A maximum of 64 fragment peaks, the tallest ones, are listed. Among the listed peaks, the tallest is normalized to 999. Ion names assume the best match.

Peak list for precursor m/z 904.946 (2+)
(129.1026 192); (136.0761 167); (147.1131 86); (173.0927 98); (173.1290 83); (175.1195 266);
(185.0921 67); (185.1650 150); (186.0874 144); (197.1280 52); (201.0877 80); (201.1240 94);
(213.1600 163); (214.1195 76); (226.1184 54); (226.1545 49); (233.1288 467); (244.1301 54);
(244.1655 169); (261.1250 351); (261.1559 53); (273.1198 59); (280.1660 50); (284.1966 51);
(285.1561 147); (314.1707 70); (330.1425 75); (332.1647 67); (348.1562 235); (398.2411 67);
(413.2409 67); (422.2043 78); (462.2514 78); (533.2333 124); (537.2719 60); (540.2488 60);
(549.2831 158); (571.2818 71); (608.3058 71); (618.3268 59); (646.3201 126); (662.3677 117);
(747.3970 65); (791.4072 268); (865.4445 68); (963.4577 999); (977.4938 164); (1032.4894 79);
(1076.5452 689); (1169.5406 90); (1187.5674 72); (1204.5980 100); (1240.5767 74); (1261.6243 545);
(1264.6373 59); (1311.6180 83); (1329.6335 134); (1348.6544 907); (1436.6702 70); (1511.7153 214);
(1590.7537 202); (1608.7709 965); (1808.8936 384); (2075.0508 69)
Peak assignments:
mz,ion
175.1195,y1 +R
462.2514,y4 +GMV
549.2831,y5 +S
662.3677,y6 +L
791.4072,y7 +E
963.4577,y9 +GD
1076.5452,y10 +L
1204.5980,y11 +Q
1261.6243,y12 +G
1348.6544,y13 +S
1511.7153,y14 +Y
1608.7709,y15 +P
201.1240,b2 +LS
1187.5674,y11-NH3
1590.7537,y15-H2O
280.1660,b3-H2O
1329.6335,b13-H2O
173.1290,a2
1808.8936,precursor
185.0921,int SP
186.0874,int GQ
233.1288,int PY-CO
261.1250,int PY
273.1198,int SGQ
348.1562,int SPY
533.2333,int PYSGQ
646.3201,int PYSGQL
136.0761,Y immonium
ID: LSPYSGQLGDELSGMVR
Assignment confidence: 0.99
PTMs: none
Chemical formula: C77H125N21O27S
Intensity explained: 73%
Bonds covered: 12 of 16
Organism: Streptomyces rimosus
Neutral mass: 1807.877 Da
Residues whose order the peaks leave open: L1-S2, G9-D10, G14-V16

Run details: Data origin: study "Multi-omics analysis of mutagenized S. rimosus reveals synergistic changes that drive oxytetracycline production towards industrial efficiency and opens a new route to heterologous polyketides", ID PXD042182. The sample under study is from Streptomyces rimosus subsp. rimosus. Sample details: material: cells. The digestion used trypsin. Mass spectrometer used: Q Exactive HF. These are deconvoluted peaks, so an ion of higher charge, the precursor included, can appear at its 1+ m/z.